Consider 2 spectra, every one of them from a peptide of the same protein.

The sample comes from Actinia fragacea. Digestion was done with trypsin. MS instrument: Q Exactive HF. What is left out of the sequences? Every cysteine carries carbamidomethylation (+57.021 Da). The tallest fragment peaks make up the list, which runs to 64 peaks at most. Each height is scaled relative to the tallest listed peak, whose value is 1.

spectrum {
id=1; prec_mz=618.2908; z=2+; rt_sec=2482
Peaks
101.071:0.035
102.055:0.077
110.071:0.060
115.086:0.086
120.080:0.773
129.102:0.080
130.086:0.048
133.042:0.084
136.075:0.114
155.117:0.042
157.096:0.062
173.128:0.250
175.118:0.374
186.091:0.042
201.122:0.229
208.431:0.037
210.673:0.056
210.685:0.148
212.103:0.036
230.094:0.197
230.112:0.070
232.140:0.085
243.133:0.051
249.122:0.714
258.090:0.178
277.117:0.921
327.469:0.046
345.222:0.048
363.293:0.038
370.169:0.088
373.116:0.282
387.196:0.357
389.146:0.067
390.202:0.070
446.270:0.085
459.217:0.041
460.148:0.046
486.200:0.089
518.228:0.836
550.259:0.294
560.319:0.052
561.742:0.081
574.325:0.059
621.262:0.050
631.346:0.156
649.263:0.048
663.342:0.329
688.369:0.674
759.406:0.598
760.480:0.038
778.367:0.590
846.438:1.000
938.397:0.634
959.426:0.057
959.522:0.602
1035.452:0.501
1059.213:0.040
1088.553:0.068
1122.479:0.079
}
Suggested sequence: ISPCDLYPDR (0.99)
Peak identities: {"175.118": "y1", "387.196": "y3", "550.259": "y4", "663.342": "y5", "778.367": "y6", "938.397": "y7", "1035.452": "y8", "518.228": "y8++", "1122.479": "y9", "561.742": "y9++", "201.122": "b2", "370.169": "y3-NH3", "173.128": "a2", "373.116": "int(PCD)", "389.146": "int(CDL)", "460.148": "int(SPCD)", "486.200": "int(PCDL)", "649.263": "int(PCDLY)", "133.042": "immonium C(cam)", "136.075": "immonium Y"}

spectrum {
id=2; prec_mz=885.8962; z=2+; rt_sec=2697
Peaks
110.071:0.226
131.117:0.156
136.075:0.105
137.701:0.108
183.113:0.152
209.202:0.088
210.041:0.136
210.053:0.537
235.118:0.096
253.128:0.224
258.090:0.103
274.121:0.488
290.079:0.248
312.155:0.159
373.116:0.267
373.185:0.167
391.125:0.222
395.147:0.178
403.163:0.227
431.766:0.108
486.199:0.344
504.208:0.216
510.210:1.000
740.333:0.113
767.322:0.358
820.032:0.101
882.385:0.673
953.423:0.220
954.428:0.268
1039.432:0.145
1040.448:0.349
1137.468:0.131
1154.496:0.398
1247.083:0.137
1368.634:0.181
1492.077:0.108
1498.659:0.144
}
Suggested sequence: ICETINSAPFQPCHP (0.90)
Peak identities: {"253.128": "y2", "510.210": "y4", "882.385": "y7", "953.423": "y8", "1040.448": "y9", "1154.496": "y10", "1368.634": "y12", "274.121": "b2", "403.163": "b3", "504.208": "b4", "235.118": "y2-H2O", "395.147": "y3-H2O", "1137.468": "y10-NH3", "740.333": "y13-H2O++", "486.199": "b4-H2O", "258.090": "int(PC)", "290.079": "int(CE)", "373.116": "int(CET-H2O)", "373.185": "int(PFQ)", "391.125": "int(CET)", "767.322": "int(PFQPCH)", "110.071": "immonium H"}

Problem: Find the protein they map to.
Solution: Mucin-5AC-like (LOC116293413, A0A6P8HLS4, Actinia tenebrosa).